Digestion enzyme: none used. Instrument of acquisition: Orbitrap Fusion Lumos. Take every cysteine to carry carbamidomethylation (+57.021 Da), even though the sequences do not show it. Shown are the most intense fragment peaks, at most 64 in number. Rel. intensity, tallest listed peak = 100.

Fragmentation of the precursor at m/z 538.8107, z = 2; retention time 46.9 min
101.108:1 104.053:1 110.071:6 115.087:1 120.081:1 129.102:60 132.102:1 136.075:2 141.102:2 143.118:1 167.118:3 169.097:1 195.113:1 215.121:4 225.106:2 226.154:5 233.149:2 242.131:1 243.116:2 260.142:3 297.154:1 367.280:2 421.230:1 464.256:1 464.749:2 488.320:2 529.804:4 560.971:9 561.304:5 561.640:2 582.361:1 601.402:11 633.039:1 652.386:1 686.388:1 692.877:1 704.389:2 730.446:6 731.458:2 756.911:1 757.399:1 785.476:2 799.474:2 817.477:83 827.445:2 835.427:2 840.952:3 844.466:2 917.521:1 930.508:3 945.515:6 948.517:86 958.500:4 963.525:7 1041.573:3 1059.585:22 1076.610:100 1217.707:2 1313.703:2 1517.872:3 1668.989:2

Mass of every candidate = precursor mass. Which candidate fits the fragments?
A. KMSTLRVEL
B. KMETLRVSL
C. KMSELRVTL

Option C. b and y ions matched in the spectrum: 7 for A, 5 for B and 10 for C.

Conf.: confident
Marked peaks: 132.10 (y1); 233.15 (y2); 488.32 (y4); 601.40 (y5); 730.45 (y6); 817.48 (y7); 948.52 (y8); 260.14 (b2); 844.47 (b7); 945.52 (b8); 799.47 (y7-H2O); 930.51 (y8-H2O); 242.13 (b2-H2O); 243.12 (b2-NH3); 827.45 (b7-NH3); 464.26 (b8-H2O²⁺); 464.75 (b8-NH3²⁺); 101.11 (a1); 917.52 (a8); 529.80 (p-H2O²⁺); 1076.61 (p); 104.05 (immonium M)